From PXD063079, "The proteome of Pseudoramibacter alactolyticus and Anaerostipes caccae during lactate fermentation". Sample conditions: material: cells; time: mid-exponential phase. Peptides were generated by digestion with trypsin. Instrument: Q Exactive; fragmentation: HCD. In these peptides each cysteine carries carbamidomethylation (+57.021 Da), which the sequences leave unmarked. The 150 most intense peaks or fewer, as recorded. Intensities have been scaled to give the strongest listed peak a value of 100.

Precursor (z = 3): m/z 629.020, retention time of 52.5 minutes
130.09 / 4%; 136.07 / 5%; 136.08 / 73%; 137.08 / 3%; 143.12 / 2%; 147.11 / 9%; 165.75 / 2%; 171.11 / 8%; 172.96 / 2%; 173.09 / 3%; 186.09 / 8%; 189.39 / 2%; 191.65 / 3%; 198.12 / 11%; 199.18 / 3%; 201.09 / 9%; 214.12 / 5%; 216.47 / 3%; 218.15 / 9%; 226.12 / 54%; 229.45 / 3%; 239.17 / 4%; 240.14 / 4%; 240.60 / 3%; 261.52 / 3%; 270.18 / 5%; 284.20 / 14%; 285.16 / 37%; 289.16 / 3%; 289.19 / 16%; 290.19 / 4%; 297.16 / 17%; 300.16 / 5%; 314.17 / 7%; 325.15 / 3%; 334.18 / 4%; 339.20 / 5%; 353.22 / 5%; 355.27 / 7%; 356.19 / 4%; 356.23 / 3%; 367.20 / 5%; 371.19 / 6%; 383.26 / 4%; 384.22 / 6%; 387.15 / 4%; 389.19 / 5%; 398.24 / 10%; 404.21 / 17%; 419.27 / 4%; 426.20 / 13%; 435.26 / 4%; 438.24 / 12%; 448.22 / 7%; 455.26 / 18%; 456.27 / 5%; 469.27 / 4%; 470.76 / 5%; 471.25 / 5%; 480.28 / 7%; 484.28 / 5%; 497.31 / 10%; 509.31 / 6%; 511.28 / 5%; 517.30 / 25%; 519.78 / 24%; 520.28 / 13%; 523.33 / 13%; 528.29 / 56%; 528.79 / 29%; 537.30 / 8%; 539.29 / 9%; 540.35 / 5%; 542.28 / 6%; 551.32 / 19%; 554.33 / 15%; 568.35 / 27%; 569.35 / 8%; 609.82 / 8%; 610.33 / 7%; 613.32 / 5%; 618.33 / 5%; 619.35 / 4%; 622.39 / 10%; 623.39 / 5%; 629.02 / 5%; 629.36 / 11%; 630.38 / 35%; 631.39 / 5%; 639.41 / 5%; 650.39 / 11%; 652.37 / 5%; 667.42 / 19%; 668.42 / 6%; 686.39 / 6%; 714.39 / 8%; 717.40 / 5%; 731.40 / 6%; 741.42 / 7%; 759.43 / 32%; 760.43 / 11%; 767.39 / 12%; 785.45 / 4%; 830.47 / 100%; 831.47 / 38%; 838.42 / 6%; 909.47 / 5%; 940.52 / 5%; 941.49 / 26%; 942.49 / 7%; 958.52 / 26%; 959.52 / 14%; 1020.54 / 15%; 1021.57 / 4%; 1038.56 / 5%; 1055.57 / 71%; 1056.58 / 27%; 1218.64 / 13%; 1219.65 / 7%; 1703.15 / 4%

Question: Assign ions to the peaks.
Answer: 147.11 y_1 +K, 218.15 y_2 +A, 289.19 y_3 +A, 404.21 y_4 +D, 517.30 y_5 +L, 759.43 y_7 +EL, 958.52 y_9 +QA, 528.29 y_10²⁺ +P, 1218.64 y_11 +Y, 609.82 y_11²⁺, 171.11 b_2 +IG, 284.20 b_3 +L, 383.26 b_4 +V, 497.31 b_5 +N, 568.35 b_6 +A, 667.42 b_7 +V, 830.47 b_8 +Y, 1055.57 b_10 +PQ, 130.09 y_1-NH3, 741.42 y_7-H2O, 940.52 y_9-H2O, 941.49 y_9-NH3, 470.76 y_9-H2O²⁺, 471.25 y_9-NH3²⁺, 519.78 y_10-NH3²⁺, 480.28 b_5-NH3, 551.32 b_6-NH3, 650.39 b_7-NH3, 1038.56 b_10-NH3, 143.12 a_2, 355.27 a_4, 540.35 a_6, 639.41 a_7, 629.02 p³⁺, 173.09 int. AE-CO, 186.09 int. NA, 198.12 int. PQ-CO, 201.09 int. AE, 214.12 int. VN, 226.12 int. PQ, 270.18 int. GLV, 285.16 int. VNA, 297.16 int. PQA, 300.16 int. LDA, 314.17 int. AEL, 334.18 int. AVY, 371.19 int. LDAA, 384.22 int. GLVN, 398.24 int. LVNA, 426.20 int. PQAE, 448.22 int. NAVY, 539.29 int. PQAEL, 136.08 immonium Y, 137.08 immonium Y M+1, 290.19 y_3 M+1, 528.79 y_10²⁺ M+1, 569.35 b_6 M+1, 629.36 p³⁺ M+1, 668.42 b_7 M+1, 760.43 y_7 M+1, 831.47 b_8 M+1, 942.49 y_9-NH3 M+1, 959.52 y_9 M+1, 1056.58 b_10 M+1, 1219.65 y_11 M+1

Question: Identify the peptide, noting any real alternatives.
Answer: IGLVNAVYPQAELLDAAK
Estimated confidence: 99%

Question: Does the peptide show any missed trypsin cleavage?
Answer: The peptide contains none.